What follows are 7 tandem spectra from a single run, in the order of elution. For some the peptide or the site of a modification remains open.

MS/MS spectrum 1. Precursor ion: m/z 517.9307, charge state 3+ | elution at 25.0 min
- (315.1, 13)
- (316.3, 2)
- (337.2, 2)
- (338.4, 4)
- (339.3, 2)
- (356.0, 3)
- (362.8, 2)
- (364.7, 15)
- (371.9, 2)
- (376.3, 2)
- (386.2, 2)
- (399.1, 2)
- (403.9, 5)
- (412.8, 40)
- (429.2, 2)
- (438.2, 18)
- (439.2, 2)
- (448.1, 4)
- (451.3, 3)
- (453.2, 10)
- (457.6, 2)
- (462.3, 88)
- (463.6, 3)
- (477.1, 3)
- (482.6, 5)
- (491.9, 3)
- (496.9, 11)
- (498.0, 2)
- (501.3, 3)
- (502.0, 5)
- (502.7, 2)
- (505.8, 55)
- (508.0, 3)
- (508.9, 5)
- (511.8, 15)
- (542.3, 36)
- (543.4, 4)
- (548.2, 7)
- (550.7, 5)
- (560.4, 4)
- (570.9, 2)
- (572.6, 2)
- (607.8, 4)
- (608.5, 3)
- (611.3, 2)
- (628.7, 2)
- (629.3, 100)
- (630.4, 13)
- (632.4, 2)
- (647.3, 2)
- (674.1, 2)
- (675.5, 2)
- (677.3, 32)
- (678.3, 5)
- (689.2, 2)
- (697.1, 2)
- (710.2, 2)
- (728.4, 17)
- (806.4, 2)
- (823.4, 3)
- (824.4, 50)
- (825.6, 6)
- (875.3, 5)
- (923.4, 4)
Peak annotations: 542.3 [y5], 629.3 [y6], 315.1 [y6++], 728.4 [y7], 364.7 [y7++], 438.2 [y8++], 548.2 [b3], 677.3 [b4], 824.4 [b5], 412.8 [b5++], 923.4 [b6], 462.3 [b6++], 505.8 [b7++], 453.2 [b6-H2O++], 496.9 [b7-H2O++], 511.8 [precursor-H2O+++], 543.4 [y5 13C], 630.4 [y6 13C], 678.3 [b4 13C]
Top hit: [+229.1629]-SC[+57.0215]AEFVSGS[-18.0106]QLR
Reliability: 0.55
Runners-up: [+229.1629]-SC[+57.0215]AEFVS[-18.0106]GSQLR (0.35)

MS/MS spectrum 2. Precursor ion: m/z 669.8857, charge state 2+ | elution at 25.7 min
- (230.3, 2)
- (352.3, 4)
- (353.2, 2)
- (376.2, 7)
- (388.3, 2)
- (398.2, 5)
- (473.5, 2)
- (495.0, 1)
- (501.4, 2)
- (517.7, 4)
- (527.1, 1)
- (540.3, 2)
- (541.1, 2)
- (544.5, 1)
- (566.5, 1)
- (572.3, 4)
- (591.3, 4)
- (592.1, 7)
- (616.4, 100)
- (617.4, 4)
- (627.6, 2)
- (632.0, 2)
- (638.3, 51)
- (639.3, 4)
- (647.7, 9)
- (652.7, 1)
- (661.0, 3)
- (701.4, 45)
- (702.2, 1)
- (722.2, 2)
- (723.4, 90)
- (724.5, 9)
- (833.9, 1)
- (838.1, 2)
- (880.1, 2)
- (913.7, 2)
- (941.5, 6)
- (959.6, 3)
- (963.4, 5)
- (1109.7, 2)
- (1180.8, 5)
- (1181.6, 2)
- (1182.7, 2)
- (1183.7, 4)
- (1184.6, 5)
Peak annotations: 376.2 [y1], 723.4 [y4], 388.3 [b2], 616.4 [b4], 963.4 [b7], 517.7 [y7-H2O++], 661.0 [precursor-H2O++], 617.4 [b4 13C], 724.5 [y4 13C]
Top hit: [+229.1629]-GTLDPVEK[+229.1629] with a sodium ion in place of a proton (+21.982 Da) (unlocalised)
Reliability: 0.90

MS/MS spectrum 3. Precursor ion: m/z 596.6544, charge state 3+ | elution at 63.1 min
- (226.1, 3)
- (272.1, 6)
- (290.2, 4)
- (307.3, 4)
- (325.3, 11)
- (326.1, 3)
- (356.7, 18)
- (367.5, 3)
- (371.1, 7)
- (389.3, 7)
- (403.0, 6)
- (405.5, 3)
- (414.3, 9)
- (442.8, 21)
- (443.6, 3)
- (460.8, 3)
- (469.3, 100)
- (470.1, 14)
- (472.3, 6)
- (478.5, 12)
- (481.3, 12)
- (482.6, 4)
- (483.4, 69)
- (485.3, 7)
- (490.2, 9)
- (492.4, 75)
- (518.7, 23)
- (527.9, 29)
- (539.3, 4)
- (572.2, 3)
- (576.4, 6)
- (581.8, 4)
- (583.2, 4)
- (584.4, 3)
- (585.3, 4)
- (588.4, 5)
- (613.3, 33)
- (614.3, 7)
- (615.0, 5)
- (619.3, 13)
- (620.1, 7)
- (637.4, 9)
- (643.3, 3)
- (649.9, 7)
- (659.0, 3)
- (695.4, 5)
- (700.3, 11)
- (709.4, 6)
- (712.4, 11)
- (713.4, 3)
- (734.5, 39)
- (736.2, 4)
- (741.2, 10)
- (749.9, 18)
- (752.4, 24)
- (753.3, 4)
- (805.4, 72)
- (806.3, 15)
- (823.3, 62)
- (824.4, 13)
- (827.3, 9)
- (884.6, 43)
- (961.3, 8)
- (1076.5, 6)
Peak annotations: no assignments
Top hit: no confident match

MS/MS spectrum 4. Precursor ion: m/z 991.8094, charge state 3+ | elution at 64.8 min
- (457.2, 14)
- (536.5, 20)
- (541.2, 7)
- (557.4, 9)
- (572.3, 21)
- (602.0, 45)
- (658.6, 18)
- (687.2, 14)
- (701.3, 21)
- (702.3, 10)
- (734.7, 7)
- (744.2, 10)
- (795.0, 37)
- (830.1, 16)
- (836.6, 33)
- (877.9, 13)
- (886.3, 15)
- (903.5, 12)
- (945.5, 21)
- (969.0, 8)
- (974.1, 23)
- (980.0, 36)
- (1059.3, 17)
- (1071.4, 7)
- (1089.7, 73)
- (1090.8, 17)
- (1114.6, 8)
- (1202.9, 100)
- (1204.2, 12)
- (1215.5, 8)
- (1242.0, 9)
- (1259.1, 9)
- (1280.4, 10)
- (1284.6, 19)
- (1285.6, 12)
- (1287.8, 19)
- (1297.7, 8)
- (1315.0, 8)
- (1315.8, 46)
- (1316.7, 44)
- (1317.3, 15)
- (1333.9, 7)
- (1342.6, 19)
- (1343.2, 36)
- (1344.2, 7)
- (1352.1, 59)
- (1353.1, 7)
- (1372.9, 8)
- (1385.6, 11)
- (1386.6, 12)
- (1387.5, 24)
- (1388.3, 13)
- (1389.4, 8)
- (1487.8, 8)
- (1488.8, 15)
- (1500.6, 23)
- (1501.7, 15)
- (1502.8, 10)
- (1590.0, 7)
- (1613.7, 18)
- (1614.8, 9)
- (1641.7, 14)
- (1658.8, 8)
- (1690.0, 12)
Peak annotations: 457.2 [y4], 572.3 [y5], 701.3 [y6], 945.5 [y8], 1059.3 [y9], 1284.6 [y12], 1385.6 [y13], 1658.8 [y16], 830.1 [y16++], 886.3 [y17++], 557.4 [b3], 903.5 [b7], 1089.7 [b9], 1202.9 [b10], 602.0 [b10++], 1315.8 [b11], 658.6 [b11++], 1372.9 [b12], 1487.8 [b13], 795.0 [b14++], 1690.0 [b15], 1259.1 [b23++], 1352.1 [b25++], 734.7 [y14-H2O++], 1641.7 [y16-NH3], 1071.4 [b9-H2O], 1297.7 [b11-H2O], 836.6 [b15-H2O++], 744.2 [y14++ or b13++], 1287.8 [b24++ or a11], 702.3 [y6 13C], 1090.8 [b9 13C], 1285.6 [y12 13C], 1316.7 [b11 13C]
Top hit: [+229.1629]-LTLSGSDSVILGDTTN[-17.0265]GANDEEDGQPR
Reliability: 0.60
Runners-up: [+229.1629]-LTLSGSDSVILGDTTNGAN[-17.0265]DEEDGQPR (0.10); another sequence or form (0.30)

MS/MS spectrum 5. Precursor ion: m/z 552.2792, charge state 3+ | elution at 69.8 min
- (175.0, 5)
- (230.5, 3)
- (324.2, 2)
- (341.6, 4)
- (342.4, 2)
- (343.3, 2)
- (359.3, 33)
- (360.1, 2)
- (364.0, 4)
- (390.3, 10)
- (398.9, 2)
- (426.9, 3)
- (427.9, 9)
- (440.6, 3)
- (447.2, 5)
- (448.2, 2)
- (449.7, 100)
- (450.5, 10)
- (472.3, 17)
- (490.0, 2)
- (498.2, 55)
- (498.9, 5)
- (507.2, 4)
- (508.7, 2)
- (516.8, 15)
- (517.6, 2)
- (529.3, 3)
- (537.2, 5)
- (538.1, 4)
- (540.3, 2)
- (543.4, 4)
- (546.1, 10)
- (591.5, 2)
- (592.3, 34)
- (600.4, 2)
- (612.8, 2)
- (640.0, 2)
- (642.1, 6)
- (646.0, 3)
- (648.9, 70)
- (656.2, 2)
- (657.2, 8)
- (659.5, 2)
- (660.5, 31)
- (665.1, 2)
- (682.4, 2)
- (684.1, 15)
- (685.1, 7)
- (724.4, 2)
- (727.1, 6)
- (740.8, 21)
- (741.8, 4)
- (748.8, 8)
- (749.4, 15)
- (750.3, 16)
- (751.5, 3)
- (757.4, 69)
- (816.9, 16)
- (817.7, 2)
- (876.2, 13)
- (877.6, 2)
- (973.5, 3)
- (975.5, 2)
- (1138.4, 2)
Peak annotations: no assignments
Top hit: no confident match

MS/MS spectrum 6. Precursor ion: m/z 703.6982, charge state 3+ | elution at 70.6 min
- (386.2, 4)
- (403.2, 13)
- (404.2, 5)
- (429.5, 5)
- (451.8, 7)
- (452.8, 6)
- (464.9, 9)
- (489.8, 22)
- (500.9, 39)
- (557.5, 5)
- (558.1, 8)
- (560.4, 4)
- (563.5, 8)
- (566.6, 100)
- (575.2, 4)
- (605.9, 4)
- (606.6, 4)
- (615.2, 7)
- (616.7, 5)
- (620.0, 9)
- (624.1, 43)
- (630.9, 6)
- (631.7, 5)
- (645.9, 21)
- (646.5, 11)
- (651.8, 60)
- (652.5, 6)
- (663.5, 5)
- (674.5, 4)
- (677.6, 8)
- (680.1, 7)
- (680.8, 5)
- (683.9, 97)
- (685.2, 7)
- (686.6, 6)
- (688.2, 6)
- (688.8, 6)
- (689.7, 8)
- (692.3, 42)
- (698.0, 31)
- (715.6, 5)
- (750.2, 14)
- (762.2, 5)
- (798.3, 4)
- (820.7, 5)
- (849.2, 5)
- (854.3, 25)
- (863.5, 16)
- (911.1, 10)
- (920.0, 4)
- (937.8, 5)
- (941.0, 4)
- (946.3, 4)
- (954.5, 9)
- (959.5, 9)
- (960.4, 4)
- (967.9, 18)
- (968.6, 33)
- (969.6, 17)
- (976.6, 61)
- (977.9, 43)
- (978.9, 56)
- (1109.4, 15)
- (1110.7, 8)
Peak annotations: no assignments
Top hit: no confident match

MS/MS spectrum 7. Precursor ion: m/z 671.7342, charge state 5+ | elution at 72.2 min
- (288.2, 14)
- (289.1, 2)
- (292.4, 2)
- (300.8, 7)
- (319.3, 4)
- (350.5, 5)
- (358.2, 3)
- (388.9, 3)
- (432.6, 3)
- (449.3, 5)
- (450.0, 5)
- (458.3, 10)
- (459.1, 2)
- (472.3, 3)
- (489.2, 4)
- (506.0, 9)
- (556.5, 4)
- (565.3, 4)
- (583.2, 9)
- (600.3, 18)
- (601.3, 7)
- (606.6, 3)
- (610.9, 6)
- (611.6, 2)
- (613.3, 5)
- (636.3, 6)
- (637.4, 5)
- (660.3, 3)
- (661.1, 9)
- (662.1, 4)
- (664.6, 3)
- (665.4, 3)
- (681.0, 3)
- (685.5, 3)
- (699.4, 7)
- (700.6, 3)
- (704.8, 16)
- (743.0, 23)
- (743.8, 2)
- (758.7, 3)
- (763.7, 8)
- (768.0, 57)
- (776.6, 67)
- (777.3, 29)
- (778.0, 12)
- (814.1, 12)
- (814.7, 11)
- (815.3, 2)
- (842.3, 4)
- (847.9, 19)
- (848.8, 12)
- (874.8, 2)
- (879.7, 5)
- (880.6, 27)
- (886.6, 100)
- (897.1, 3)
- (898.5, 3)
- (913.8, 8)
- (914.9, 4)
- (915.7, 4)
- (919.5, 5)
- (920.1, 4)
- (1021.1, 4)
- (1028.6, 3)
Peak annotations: 776.6 [y14++], 358.2 [b1], 472.3 [b2], 600.3 [b3], 699.4 [b4], 458.3 [b6++], 1028.6 [b7], 583.2 [b3-NH3], 601.3 [b3 13C]
Top hit: [+229.1629]-QNQVDTLTDMAAHFEEIGHPDSGDIRAR via the M+2 peak
Reliability: 0.65
Runners-up: another sequence or form (0.35)

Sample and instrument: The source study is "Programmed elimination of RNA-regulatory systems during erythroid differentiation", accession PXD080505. The study's record names Homo sapiens and Mus musculus. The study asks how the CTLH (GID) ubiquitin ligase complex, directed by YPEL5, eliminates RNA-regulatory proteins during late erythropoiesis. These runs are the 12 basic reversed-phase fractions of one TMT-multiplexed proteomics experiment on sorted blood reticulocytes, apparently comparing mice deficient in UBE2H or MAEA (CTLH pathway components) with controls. Recorded for this sample: material: sorted blood reticulocytes; method: TMT multiplexed, SPS-MS3 with FAIMS; fraction: BPRP fraction 01. Protein cleavage by trypsin. For these spectra the fragmentation method was CID. Expect fragment mass errors of up to 0.5 m/z.